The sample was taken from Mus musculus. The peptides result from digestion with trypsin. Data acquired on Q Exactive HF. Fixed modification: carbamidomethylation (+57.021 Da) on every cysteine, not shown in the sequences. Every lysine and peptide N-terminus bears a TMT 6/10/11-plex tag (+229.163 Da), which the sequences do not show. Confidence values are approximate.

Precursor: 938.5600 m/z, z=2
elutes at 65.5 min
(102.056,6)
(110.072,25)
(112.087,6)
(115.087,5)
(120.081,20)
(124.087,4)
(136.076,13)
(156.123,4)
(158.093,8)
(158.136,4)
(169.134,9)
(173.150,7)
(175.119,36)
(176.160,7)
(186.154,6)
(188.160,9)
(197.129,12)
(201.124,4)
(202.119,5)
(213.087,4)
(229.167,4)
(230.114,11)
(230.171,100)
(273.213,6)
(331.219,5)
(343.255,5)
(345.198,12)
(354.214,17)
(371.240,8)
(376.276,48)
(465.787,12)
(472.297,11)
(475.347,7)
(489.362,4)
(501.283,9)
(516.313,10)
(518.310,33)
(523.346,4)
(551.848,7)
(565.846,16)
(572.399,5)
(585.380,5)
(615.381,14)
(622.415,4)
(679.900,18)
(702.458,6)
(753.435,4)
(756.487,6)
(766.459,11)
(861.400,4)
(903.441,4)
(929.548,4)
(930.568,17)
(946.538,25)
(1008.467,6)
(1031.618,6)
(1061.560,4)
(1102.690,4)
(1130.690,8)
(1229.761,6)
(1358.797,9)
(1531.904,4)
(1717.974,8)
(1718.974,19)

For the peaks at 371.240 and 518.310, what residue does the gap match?
The step is 147.070; phenylalanine (F) has residue mass 147.068 and matches it.

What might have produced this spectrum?
- DKLDTVVEFPVR (fairly confident)

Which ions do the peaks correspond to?
* 175.119 = y1
* 371.240 = y3
* 518.310 = y4
* 946.538 = y8
* 1061.560 = y9
* 1531.904 = y11
* 766.459 = y11++
* 345.198 = b1
* 702.458 = b2
* 930.568 = b4
* 1031.618 = b5
* 1130.690 = b6
* 565.846 = b6++
* 1229.761 = b7
* 615.381 = b7++
* 1358.797 = b8
* 679.900 = b8++
* 753.435 = b9++
* 158.093 = y1-NH3
* 354.214 = y3-NH3
* 501.283 = y4-NH3
* 1102.690 = a6
* 929.548 = prec-H2O++
* 169.134 = int PV-CO
* 197.129 = int PV
* 201.124 = int TV
* 102.056 = immonium E
* 112.087 = immonium R-NH3
* 120.081 = immonium F
* 230.171 = whole tag

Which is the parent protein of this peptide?
Ubiquitin carboxyl-terminal hydrolase 4 (Usp4, P35123), residues 835 to 846.

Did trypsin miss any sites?
n = 1; after K2.

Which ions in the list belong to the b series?
b1, b2, b4, b5, b6, b7, b8 and b9.

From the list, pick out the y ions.
y1, y3, y4, y8, y9 and y11.